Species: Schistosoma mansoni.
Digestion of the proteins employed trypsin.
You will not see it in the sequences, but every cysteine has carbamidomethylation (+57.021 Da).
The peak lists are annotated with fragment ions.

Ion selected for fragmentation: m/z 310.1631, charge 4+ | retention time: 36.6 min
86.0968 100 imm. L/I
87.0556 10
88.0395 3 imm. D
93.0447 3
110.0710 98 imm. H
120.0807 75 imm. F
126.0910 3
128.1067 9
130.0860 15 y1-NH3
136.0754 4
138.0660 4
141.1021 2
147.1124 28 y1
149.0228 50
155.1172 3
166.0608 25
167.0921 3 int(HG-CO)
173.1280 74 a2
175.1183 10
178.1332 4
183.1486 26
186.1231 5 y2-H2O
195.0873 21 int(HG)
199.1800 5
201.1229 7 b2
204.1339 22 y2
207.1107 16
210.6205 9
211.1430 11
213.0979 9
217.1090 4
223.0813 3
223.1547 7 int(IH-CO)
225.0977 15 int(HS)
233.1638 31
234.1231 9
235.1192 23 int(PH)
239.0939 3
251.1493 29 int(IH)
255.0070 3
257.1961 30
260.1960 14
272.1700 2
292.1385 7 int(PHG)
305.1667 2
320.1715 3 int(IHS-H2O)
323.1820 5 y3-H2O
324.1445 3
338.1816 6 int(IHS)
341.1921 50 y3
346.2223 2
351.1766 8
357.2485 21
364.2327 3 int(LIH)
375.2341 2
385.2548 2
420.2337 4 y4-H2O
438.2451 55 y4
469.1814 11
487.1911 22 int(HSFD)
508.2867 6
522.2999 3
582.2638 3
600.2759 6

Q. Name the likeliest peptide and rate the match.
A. SLIHSFDPHGK
ID confidence: very strong

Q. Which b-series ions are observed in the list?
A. b2.

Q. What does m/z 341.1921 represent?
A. The peak at m/z 341.1921 belongs to y3, i.e. the last 3 residues (HGK), charge 1+.

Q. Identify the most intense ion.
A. At m/z 86.0968: imm. L/I, corresponding to the immonium ion of leucine or isoleucine.